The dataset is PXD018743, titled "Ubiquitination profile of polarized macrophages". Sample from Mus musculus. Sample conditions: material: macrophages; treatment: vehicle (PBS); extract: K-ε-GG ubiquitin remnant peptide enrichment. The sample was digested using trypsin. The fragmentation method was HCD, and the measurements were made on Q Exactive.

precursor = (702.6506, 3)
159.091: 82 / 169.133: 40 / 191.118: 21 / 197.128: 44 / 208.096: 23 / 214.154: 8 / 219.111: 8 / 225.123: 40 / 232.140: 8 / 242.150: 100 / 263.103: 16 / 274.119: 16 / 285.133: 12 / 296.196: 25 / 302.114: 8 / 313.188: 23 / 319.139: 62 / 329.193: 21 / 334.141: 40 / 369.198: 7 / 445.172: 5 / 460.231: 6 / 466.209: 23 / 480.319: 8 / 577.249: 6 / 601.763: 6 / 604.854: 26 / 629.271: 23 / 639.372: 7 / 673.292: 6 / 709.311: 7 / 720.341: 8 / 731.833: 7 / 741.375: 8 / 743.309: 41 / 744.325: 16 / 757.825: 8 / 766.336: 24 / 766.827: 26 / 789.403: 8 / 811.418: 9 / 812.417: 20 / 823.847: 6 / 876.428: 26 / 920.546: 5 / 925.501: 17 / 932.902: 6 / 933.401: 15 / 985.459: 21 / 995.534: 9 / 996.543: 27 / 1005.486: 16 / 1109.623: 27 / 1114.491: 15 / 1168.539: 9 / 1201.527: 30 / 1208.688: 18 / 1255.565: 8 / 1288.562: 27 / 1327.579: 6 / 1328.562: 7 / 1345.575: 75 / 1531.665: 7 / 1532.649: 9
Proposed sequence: LQAFDWGSSEK(gg)NYFHY
Chance of being right: 99%
Runners-up: none found
Modified residues: a diglycine remnant of ubiquitin on K11; Elemental formula: C98H128N24O29; Monoisotopic mass: 2104.9279 Da; Share of listed intensity explained: 60%; Backbone bonds with an ion: 13 of 15; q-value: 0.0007; Organism: Mus musculus; Precursor neutral mass: 2104.930 Da; Termini: one end was not made by the enzyme; Stretches of unproven order: L1-Q2, H15-Y16
Labelled peaks: 319.139: y2 +HY | 466.209: y3 +F | 629.271: y4 +Y | 743.309: y5 +N | 985.459: y6 +K(gg) | 1114.491: y7 +E | 1201.527: y8 +S | 1288.562: y9 +S | 1345.575: y10 +G | 673.292: y10^2 | 1531.665: y11 +W | 766.336: y11^2 | 823.847: y12^2 +D | 932.902: y14^2 +AF | 242.150: b2 +LQ | 313.188: b3 +A | 1327.579: y10-18 | 1328.562: y10-17 | 757.825: y11-17^2 | 225.123: b2-17 | 744.325: b6-17 | 214.154: a2 | 191.118: internal-AF-28 | 219.111: internal-AF | 263.103: internal-FD | 274.119: internal-DW-28 | 285.133: internal-FH | 302.114: internal-DW | 334.141: internal-AFD | 159.091: W immonium